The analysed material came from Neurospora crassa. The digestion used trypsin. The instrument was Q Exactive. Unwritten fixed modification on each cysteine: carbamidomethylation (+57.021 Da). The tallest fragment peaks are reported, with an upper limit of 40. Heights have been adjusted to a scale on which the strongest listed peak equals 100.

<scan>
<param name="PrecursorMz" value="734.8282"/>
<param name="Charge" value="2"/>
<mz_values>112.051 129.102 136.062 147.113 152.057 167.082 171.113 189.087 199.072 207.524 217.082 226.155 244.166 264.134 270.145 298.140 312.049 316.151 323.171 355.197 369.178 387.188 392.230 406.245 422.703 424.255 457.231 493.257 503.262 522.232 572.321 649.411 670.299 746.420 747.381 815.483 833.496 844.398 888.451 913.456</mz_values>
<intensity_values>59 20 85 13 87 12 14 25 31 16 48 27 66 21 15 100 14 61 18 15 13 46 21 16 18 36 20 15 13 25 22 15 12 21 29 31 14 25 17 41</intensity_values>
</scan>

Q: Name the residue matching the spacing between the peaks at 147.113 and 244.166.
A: A residue mass of 97.053, that of proline (P), matches the observed gap of 97.053.

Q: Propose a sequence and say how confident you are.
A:
1. DTVAAPS[Phospho]PKPT[Phospho]PK | 0.99

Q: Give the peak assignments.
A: {"129.10": "y1-H2O", "147.11": "y1", "171.11": "int(VA)", "189.09": "a2", "199.07": "b2-H2O", "217.08": "b2", "226.16": "y2-H2O", "244.17": "y2", "298.14": "b3-H2O", "316.15": "b3", "369.18": "b4-H2O", "387.19": "b4", "424.26": "y4-H3PO4", "457.23": "y8-H3PO4²⁺", "522.23": "y4", "747.38": "y6", "913.46": "y8-H3PO4"}

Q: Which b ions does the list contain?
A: b2, b3 and b4.

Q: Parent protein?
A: RRM domain-containing protein (NCU08518, Q7SBX5), residues 56 to 68.

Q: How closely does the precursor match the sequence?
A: The error is +0.5 ppm, given a calculated m/z of 734.8279.

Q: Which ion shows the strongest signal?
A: It is b3-H2O at m/z 298.140: the first 3 residues (DTV), charge 1+ after loss of water.